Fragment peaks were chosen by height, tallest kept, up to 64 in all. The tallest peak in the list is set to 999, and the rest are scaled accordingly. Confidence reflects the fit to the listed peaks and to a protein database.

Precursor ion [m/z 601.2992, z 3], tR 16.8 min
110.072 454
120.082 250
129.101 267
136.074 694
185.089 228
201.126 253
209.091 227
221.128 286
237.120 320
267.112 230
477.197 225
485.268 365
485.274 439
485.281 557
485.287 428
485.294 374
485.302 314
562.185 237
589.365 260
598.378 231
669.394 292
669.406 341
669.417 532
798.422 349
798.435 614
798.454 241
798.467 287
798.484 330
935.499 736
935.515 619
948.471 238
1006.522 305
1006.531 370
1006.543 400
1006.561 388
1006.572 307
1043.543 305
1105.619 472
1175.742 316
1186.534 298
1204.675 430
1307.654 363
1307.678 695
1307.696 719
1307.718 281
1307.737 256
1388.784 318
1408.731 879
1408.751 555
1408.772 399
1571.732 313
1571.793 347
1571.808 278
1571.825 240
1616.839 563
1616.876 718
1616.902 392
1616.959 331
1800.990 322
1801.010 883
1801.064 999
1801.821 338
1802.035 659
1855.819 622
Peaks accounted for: [(485.281, "y4"), (598.378, "y5 +L"), (669.406, "y6 +A"), (798.454, "y7 +E"), (935.499, "y8 +H"), (1006.543, "y9 +A"), (1105.619, "y10 +V"), (1204.675, "y11 +V"), (1307.696, "y12 +C"), (1408.731, "y13 +T"), (1571.793, "y14 +Y"), (477.197, "b4-H2O"), (1186.534, "b11-H2O"), (110.072, "imm H"), (136.074, "imm Y")]
Putative IDs:
1) ETYTCVVAHEALPNRV (99%)
Monoisotopic mass: 1800.8829 Da
Precursor mass error: -3.9 ppm
Explained intensity: 27%
Bond coverage: 11 of 15
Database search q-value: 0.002
Protein: Immunoglobulin heavy constant mu (IGHM, P01871)
Species: Homo sapiens

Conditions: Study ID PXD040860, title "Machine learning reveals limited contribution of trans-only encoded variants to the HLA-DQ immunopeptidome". The analysed material came from Homo sapiens. Sample conditions: run type: fraction series; strain: IHW09072; material: HLA-homozygous B lymphoblastoid cells; medium: RPMI with 15% fetal bovine serum and sodium pyruvate; extract: HLA-DQ-bound peptides (SPVL3 antibody affinity eluate); fraction: RP-HPLC fraction 21. These are peptides measured without any protease digest. Mass spectrometer: TripleTOF 5600.